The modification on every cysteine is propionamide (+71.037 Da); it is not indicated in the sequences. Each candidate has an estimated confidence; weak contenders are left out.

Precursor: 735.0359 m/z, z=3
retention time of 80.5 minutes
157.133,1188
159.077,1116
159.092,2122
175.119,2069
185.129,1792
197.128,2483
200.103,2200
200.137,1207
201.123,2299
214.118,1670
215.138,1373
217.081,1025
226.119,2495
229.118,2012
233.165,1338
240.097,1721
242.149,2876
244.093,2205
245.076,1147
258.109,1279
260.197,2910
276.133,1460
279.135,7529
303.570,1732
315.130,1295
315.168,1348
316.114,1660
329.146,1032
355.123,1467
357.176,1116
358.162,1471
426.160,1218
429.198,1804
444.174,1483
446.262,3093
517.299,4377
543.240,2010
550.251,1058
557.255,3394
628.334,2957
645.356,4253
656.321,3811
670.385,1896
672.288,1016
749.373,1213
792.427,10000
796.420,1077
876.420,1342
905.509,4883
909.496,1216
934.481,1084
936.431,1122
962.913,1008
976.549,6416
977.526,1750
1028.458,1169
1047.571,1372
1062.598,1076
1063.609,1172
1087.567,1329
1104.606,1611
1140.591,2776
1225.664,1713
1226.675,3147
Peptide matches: {"IDEAQVEQDAQALFQAGELK": "99%"}
Mods: none; Elemental formula: C95H151N25O35; Mass error: +2.5 ppm; Bonds covered: 14 of 19; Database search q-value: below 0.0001; Source protein: Annexin A5 (ANXA5, P81287); Position in protein: 167-186; Protein's organism: Bos taurus; Precursor neutral mass: 2202.086 Da; Order taken from the database: I1-D2, E7-D9, G17-E18, L19-K20
Peak annotations: 792.427 y7; 976.549 y9; 905.509 y8; 517.299 y5; 645.356 y6; 656.321 b6; 557.255 b5; 446.262 y4; 628.334 y6-NH3; 260.197 y2; 201.123 a2; 244.093 int QD; 200.103 int AQ; 229.118 b2; 429.198 b4; 185.129 int AL; 240.097 int EQ-H2O; 316.114 int DEA; 1104.606 y10; 444.174 int DEAQ; 358.162 b3; 276.133 int FQ; 315.130 int QDA; 258.109 int EQ; 157.133 int AL-CO; 1028.458 b9; 245.076 int DE; 357.176 int QVE; 329.146 int EAQ; 217.081 int DE-CO

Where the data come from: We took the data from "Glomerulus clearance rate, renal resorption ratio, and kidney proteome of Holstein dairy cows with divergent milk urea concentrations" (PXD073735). Organism of origin: Bos taurus. Recorded for this sample: strain: German Holstein; material: kidney cortex and medulla; medium: total mixed ration, 15% crude protein. Digestion protease: trypsin. Instrument used: Q Exactive HF.